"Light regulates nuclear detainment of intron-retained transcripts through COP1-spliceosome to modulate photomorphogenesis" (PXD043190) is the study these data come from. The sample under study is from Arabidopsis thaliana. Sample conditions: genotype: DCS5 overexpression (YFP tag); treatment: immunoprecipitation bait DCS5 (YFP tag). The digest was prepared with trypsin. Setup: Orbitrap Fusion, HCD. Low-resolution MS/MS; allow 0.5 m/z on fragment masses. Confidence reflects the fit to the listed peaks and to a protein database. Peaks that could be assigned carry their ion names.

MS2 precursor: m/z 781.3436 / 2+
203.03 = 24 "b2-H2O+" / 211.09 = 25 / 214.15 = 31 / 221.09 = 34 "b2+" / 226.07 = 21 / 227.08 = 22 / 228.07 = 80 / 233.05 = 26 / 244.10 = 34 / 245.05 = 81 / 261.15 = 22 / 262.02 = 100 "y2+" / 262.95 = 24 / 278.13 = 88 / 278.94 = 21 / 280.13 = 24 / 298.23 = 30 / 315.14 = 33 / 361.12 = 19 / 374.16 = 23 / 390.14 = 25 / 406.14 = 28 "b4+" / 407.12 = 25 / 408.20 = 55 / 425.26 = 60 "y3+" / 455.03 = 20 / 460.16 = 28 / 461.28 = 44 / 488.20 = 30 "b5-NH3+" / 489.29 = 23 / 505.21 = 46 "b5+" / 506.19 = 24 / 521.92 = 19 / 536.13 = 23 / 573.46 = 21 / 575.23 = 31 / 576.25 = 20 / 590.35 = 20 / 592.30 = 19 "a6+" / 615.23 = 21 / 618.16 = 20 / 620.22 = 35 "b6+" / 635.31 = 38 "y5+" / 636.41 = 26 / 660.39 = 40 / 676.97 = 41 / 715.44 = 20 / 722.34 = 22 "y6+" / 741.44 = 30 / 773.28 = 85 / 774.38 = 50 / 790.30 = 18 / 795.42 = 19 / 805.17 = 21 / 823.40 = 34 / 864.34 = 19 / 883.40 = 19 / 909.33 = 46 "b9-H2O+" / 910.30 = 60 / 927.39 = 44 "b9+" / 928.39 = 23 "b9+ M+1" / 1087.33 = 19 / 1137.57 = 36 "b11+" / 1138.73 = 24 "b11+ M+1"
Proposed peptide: YGANVDGYSPIYNE (prob. 0.99)
Mods: none | Elemental formula: C70H96N16O25 | Monoisotopic mass: 1560.6733 Da | Precursor error: -0.4 ppm | Explained intensity: 29% | Backbone bonds with an ion: 8 of 13 | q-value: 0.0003 | Source protein: Photosystem II 10 kDa polypeptide, chloroplastic (PSBR, P27202) | Position in protein: 84-97 | Termini: one end was not made by the enzyme